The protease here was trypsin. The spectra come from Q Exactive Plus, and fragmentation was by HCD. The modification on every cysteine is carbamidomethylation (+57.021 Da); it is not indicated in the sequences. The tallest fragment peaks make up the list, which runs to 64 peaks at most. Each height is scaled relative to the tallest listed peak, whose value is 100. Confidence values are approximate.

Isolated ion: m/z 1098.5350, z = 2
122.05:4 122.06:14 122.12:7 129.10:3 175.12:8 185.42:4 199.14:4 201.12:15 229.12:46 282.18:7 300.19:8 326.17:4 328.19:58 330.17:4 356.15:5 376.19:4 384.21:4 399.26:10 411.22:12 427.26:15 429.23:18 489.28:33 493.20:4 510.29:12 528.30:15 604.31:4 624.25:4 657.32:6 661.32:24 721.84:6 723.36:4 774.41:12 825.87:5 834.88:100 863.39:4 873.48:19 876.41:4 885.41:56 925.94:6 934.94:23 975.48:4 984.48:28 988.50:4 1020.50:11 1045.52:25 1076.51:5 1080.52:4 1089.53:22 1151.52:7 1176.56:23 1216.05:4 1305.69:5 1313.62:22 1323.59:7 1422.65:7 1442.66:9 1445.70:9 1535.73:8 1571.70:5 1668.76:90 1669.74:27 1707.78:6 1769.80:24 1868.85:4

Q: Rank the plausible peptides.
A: VEVVTPEEHMGDVIGDLNSR - 99%

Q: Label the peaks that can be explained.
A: y1 (175.12); internal VV (199.14); a2 (201.12); b2 (229.12); a3 (300.19); b3 (328.19); internal PEE (356.15); y3 (376.19); a4 (399.26); b4 (427.26); internal EVVT (429.23); y4 (489.28); internal PEEH (493.20); b5-H2O (510.29); b5 (528.30); y5 (604.31); internal PEEHM (624.25); y12^2 (657.32); y6 (661.32); y13^2 (721.84); y7 (774.41); y15-H2O^2 (825.87); y15^2 (834.88); y8 (873.48); y16-H2O^2 (876.41); y16^2 (885.41); y17-H2O^2 (925.94); y17^2 (934.94); y18-H2O^2 (975.48); y18^2 (984.48); y9 (988.50); b9 (1020.50); y10 (1045.52); parent-H2O^2 (1089.53); b10 (1151.52); y11 (1176.56); y12 (1313.62); b12 (1323.59); b13 (1422.65); y13 (1442.66); b14 (1535.73); y14 (1571.70); y15 (1668.76); b16 (1707.78); y16 (1769.80)

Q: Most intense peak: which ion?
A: The peak at m/z 834.88 is the ion y15^2, which here means the last 15 residues (PEEHMGDVIGDLNSR), charge 2+.